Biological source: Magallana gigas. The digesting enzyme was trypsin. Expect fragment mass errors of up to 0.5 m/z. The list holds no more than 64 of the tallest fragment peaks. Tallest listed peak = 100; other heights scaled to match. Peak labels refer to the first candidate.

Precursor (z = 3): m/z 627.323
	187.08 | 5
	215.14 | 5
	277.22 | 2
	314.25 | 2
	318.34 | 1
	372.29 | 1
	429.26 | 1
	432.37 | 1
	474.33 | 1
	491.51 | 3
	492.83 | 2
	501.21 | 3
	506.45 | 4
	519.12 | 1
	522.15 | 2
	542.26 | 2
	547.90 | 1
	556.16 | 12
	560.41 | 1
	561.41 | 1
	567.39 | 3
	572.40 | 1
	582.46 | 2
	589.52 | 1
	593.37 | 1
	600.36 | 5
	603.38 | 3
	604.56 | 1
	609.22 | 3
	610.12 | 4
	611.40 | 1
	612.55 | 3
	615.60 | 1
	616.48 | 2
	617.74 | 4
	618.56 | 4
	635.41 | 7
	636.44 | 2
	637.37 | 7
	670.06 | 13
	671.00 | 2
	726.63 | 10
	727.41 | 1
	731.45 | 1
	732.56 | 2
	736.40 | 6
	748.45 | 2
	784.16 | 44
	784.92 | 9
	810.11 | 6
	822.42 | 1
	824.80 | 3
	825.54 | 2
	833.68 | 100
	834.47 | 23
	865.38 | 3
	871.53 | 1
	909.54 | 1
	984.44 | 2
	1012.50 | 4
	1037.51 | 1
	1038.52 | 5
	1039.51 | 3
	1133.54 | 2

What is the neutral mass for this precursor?
M = (m/z − 1.00728) × 3 = 1878.947 Da.

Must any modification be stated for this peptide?
Nope.

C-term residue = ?
That is arginine (R).

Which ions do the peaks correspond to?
{"y7++": 491.51, "y9++": 612.55, "y10++": 670.06, "y11++": 726.63, "y12++": 784.16, "y13++": 833.68, "y13+++": 556.16, "b2": 215.14, "b3": 314.25, "b5": 542.26, "a2": 187.08}

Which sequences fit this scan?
{"DVVDLDEIHQIELWR": "99%"}

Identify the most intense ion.
For m/z 833.68, the assignment is y13++: the last 13 residues (VDLDEIHQIELWR), charge 2+.

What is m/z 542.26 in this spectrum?
You are looking at b5 at m/z 542.26, which corresponds to the first 5 residues (DVVDL), charge 1+.

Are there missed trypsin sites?
Count: 0.

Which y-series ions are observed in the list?
y7, y9, y10, y11, y12 and y13.